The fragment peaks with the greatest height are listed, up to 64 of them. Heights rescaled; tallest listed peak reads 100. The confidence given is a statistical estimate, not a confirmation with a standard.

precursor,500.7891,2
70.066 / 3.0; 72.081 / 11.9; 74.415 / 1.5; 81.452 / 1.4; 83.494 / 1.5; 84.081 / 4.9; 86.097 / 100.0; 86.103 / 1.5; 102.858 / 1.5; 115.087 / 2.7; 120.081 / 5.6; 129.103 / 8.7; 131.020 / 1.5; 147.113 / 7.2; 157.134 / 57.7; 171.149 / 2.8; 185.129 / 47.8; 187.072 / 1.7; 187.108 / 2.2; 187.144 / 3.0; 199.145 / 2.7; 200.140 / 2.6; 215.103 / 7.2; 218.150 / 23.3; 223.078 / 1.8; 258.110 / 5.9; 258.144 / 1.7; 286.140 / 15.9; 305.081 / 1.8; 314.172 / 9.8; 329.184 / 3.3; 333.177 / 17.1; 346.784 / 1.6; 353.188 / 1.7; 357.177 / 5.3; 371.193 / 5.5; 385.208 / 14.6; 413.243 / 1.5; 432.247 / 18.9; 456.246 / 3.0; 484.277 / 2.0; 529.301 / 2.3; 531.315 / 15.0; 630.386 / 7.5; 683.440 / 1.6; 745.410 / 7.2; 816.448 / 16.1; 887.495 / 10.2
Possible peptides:
  LAADVVVDAK - near certain, 99%
Mods: none | Explained intensity: 89% | Backbone bonds with an ion: 8 of 9 | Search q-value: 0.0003 | Protein match: glutamate-5-semialdehyde dehydrogenase (SMACR_08386, A0A8S8ZL34) | Protein positions: 246-255 | Species: Sordaria macrospora | Neutral mass: 999.564 Da | Order taken from the database: L1-A2
Fragment matches: 147.113 is y1, 218.150 is y2, 333.177 is y3, 432.247 is y4, 531.315 is y5, 630.386 is y6, 745.410 is y7, 816.448 is y8, 185.129 is b2, 371.193 is b4, 129.103 is y1-H2O, 200.140 is y2-H2O, 157.134 is a2, 171.149 is VV-CO internal, 187.072 is AD internal, 187.108 is DV-CO internal, 199.145 is VV internal, 215.103 is DV internal, 258.110 is AAD internal, 286.140 is ADV internal, 314.172 is DVV internal, 357.177 is AADV internal, 385.208 is ADVV internal, 413.243 is DVVV internal, 72.081 is imm V, 84.081 is imm K-NH3, 86.097 is imm L/I

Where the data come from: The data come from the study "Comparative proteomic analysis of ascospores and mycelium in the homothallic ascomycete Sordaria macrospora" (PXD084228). Sample source (organism): Sordaria macrospora. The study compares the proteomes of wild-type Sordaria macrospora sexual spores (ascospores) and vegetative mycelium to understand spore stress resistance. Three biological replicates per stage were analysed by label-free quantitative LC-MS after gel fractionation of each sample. The sample: genotype: wild type; medium: SWG medium. The proteins had been digested by trypsin. The instrument was Q Exactive HF, and the fragmentation method was HCD.